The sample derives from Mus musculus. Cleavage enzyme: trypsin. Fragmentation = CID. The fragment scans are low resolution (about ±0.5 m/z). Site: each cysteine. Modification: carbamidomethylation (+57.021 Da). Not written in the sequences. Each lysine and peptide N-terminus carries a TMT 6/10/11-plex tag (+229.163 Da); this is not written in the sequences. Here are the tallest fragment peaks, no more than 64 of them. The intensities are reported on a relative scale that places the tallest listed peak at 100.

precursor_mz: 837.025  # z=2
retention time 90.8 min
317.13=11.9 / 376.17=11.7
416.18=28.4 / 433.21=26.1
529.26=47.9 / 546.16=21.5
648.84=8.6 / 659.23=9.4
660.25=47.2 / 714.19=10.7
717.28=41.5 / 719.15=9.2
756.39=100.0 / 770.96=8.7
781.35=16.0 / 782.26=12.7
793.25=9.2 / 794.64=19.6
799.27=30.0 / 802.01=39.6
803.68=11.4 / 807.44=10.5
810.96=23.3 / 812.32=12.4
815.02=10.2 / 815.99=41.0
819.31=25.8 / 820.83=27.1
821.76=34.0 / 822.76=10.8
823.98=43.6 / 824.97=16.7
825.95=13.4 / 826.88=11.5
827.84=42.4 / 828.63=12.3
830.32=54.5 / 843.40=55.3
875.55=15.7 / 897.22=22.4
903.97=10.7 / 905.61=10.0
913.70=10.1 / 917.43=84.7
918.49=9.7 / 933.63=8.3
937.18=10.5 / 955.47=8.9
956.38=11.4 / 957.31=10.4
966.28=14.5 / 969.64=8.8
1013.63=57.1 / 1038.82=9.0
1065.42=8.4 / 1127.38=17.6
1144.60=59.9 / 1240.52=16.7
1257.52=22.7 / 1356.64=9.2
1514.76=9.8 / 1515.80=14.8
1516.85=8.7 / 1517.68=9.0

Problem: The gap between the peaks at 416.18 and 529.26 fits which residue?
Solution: Here the gap is 113.08, a match for leucine or isoleucine (L/I) with its residue mass of 113.08.

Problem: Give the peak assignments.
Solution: y_5+ 756.39 | b_7+ 917.43 | y_9+ 1144.60 | y_8+ 1013.63 | y_6+ 843.40 | b_6+ 830.32 | b_3+ 529.26 | b_4+ 660.25 | precursor-H2O++ 827.84 | b_5+ 717.28 | b_2+ 416.18 | y_2+ 433.21 | y_10+ 1257.52 | y_3+ 546.16 | b_6-H2O+ 812.32 | b_1+ 317.13 | y_1+ 376.17 | y_7+ 956.38 | b_7+ isotope 918.49 | y_4+ 659.23 | y_11+ 1356.64

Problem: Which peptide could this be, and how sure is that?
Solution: SVIMGLSPILGK (secure)

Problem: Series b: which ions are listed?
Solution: b1, b2, b3, b4, b5, b6 and b7.